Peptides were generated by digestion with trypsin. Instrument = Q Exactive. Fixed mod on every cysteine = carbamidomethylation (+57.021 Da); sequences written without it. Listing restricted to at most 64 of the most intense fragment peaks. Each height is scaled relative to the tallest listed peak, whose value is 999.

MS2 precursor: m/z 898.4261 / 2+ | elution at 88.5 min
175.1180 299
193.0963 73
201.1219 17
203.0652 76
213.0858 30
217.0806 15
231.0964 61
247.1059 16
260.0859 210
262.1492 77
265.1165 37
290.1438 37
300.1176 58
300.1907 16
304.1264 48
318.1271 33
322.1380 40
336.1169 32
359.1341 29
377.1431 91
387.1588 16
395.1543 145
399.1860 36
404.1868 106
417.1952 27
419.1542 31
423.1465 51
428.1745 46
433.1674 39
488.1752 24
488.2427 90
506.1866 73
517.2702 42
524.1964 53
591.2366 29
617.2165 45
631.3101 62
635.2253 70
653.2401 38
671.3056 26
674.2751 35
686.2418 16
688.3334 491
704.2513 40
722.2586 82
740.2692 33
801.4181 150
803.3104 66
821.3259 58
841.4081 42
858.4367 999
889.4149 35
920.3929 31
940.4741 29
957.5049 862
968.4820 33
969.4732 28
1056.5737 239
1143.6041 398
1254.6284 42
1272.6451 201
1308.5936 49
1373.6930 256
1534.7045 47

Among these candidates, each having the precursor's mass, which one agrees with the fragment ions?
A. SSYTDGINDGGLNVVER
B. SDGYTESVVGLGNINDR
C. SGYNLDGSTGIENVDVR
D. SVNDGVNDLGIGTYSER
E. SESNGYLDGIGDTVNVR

B fits best.

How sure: high
Interpreted peaks: 175.1180 (y1) | 203.0652 (b2) | 213.0858 (internal-TE-H2O) | 217.0806 (internal-ES) | 231.0964 (internal-TE) | 247.1059 (internal-YT-H2O) | 260.0859 (b3) | 265.1165 (internal-YT) | 290.1438 (y2) | 300.1176 (internal-TES-H2O) | 304.1264 (internal-GYT-H2O) | 318.1271 (internal-TES) | 322.1380 (internal-GYT) | 336.1169 (internal-DGY) | 387.1588 (y3-NH3) | 395.1543 (a4) | 404.1868 (y3) | 417.1952 (internal-TESV) | 423.1465 (b4) | 506.1866 (b5-H2O) | 517.2702 (y4) | 524.1964 (b5) | 631.3101 (y5) | 635.2253 (b6-H2O) | 653.2401 (b6) | 671.3056 (y6-NH3) | 688.3334 (y6) | 722.2586 (b7-H2O) | 740.2692 (b7) | 801.4181 (y7) | 821.3259 (b8-H2O) | 841.4081 (y8-NH3) | 858.4367 (y8) | 889.4149 (prec-H2O(2+)) | 920.3929 (b9-H2O) | 940.4741 (y9-NH3) | 957.5049 (y9) | 1056.5737 (y10) | 1143.6041 (y11) | 1254.6284 (y12-H2O) | 1272.6451 (y12) | 1373.6930 (y13)